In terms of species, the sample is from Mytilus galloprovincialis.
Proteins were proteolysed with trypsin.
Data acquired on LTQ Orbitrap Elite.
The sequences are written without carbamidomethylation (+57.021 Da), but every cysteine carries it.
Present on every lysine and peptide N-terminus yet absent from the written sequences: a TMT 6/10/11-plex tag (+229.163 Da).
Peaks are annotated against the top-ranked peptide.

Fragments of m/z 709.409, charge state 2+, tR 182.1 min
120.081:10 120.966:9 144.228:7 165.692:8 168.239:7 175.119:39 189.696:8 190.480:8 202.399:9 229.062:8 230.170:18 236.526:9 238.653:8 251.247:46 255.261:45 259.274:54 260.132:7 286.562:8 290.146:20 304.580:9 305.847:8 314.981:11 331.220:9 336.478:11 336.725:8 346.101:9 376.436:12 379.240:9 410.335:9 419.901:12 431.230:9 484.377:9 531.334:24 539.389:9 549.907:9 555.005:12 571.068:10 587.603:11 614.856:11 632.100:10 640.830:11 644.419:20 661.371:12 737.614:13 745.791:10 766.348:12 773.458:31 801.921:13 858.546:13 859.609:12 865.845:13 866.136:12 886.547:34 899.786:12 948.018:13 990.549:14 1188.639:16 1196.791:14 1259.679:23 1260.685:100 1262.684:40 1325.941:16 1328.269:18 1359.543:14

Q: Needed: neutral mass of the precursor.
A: (m/z − 1.00728) × 2 = 1416.803 Da.

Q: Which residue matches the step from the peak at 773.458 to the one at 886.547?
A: Spacing 113.089 -> leucine or isoleucine (L/I), residue mass 113.084.

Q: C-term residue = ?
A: Residue: arginine (R).

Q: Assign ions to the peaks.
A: {"y1 +R": 175.12, "y2 +D": 290.15, "b1 +T": 331.22, "b3 +SL": 531.33, "b4 +L": 644.42, "b5 +E": 773.46, "b6 +L": 886.55, "a6": 858.55, "whole tag": 230.17}

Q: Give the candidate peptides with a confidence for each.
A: {"TSLLELIEDR": "very strong"}

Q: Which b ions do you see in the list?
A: b1, b3, b4, b5 and b6.

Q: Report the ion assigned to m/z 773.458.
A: m/z 773.458, ion b5, the first 5 residues (TSLLE), charge 1+.

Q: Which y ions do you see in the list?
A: y1 and y2.

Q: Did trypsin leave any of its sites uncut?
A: No.